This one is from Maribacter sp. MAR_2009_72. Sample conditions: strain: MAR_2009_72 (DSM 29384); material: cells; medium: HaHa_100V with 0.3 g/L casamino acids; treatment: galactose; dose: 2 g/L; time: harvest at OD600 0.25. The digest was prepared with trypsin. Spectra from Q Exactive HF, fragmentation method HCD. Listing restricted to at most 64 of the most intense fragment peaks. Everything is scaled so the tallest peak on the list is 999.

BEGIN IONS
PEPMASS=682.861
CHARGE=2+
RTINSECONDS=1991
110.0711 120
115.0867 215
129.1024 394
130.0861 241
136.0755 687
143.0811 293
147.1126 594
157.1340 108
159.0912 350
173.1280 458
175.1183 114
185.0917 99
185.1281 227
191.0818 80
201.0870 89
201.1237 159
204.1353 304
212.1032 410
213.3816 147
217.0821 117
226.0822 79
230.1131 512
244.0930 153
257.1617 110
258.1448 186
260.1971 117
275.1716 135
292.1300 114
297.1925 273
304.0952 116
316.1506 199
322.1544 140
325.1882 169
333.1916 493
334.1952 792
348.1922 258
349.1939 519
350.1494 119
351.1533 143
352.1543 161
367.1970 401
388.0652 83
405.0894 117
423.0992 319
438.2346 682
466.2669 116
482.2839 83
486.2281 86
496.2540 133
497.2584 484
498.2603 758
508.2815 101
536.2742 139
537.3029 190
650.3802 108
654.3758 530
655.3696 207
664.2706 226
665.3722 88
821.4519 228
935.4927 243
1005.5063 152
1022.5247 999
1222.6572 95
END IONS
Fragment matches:
1022.5247  y9
136.0755  imm(Y)
438.2346  y3
147.1126  y1
230.1131  b3
212.1032  b3-18
129.1024  y1-18
143.0811  b2
935.4927  y8
130.0861  y1-17
821.4519  y7
115.0867  a2
537.3029  y4
258.1448  y2-17
325.1882  b4-18
1005.5063  y9-17
275.1716  y2
257.1617  y2-18
650.3802  y5
Matches:
#1 AASISNGNLVYQK - near certain
Residues whose order the peaks leave open: G7-N8